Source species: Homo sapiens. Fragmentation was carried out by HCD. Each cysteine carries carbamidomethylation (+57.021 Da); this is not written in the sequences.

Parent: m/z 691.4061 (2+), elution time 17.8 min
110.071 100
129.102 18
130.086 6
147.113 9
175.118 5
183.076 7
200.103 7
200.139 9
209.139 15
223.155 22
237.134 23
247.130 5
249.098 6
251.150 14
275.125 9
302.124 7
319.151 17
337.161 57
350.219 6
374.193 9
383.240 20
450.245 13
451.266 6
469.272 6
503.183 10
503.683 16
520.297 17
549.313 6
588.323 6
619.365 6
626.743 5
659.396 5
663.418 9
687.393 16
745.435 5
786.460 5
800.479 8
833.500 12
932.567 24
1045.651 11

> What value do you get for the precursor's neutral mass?
A neutral mass of 1380.798 Da follows from (m/z − 1.00728) × 2.

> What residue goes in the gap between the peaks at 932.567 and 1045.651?
Difference 113.084, in line with leucine or isoleucine (L/I) (residue mass 113.084).

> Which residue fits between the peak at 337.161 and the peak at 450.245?
A residue mass of 113.084, that of leucine or isoleucine (L/I), matches the observed gap of 113.084.

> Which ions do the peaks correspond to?
m/z 147.113: y1 +K
m/z 383.240: y3 +HV
m/z 520.297: y4 +H
m/z 619.365: y5 +V
m/z 833.500: y7 +TI
m/z 932.567: y8 +V
m/z 1045.651: y9 +I
m/z 200.103: b2 +AQ
m/z 337.161: b3 +H
m/z 450.245: b4 +I
m/z 549.313: b5 +V
m/z 129.102: y1-18
m/z 130.086: y1-17
m/z 183.076: b2-17
m/z 319.151: b3-18
m/z 745.435: b7-18
m/z 209.139: internal-VH-28
m/z 223.155: internal-HI-28
m/z 237.134: internal-VH
m/z 247.130: internal-HH-28
m/z 251.150: internal-HI
m/z 275.125: internal-HH
m/z 350.219: internal-HIV
m/z 374.193: internal-VHH
m/z 451.266: internal-HIVT
m/z 110.071: H immonium

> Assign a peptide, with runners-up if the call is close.
AQHIVTIVHHVK (almost certain)

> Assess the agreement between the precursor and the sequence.
Calculated m/z: 691.4068; error: -1.0 ppm.